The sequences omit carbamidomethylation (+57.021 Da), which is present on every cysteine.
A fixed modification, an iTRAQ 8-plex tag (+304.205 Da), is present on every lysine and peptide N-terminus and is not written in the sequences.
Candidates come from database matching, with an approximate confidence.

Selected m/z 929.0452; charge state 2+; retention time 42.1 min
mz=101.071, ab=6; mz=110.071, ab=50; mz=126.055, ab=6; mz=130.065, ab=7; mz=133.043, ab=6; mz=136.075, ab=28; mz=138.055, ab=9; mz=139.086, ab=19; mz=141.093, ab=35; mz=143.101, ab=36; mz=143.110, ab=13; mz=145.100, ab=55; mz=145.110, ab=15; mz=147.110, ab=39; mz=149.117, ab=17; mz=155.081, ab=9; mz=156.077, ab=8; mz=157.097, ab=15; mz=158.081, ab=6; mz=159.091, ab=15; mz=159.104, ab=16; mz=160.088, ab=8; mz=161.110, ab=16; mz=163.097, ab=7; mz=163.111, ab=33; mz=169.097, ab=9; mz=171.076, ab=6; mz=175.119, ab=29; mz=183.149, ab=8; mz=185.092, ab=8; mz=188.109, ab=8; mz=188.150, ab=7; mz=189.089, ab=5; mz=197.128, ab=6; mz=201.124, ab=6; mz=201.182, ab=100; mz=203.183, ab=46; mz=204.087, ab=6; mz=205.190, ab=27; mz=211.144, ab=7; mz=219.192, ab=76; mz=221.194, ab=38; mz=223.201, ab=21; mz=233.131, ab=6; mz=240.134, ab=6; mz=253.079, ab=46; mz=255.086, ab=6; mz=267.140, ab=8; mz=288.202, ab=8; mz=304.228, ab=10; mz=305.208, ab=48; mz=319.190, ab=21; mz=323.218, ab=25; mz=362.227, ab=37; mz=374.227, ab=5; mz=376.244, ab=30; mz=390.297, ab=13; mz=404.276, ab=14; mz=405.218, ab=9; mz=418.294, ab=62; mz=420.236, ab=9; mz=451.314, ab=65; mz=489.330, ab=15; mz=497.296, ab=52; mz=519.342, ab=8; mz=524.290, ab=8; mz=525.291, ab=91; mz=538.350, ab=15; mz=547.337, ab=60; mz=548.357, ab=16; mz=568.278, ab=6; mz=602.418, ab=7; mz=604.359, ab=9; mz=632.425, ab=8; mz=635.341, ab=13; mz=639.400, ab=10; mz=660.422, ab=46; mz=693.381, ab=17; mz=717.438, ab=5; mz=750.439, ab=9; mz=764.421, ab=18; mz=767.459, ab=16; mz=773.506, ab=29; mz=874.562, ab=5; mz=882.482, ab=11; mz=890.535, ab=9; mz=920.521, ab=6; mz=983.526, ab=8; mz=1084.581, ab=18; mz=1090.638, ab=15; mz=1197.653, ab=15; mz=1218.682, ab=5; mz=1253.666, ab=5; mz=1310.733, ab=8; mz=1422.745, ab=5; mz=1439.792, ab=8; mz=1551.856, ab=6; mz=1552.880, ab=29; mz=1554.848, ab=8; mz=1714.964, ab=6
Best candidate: LEIITTDQTSK
Conf.: 99%
Molecular formula: C67[13C]14H141N19[15N]2O27; Calculated mass: 1856.0716 Da; Precursor error: +2.3 ppm; Bonds covered: 10 of 10; Neutral mass: 1856.076 Da; Residues the ladder does not order: none
Interpreted peaks:
  451.314 y1
  538.350 y2
  639.400 y3
  767.459 y4
  882.482 y5
  983.526 y6
  1084.581 y7
  1197.653 y8
  1310.733 y9
  1439.792 y10
  418.294 b1
  547.337 b2
  660.422 b3
  773.506 b4
  874.562 b5
  1090.638 b7
  1218.682 b8
  750.439 y4-NH3
  1422.745 y10-NH3
  390.297 a1
  519.342 a2
  632.425 a3
  920.521 prec-NH3 2+
  101.071 Q immonium

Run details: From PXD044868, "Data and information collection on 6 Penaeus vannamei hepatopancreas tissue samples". The specimen is from Penaeus vannamei. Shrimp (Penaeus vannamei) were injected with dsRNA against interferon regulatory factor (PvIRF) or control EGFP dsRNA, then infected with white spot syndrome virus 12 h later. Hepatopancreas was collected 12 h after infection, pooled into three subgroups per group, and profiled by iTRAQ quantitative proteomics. Conditions of this sample: material: hepatopancreas; treatment: white spot syndrome virus infection; time: 12 h post infection. The protease used was trypsin. Instrument for these spectra: Q Exactive HF.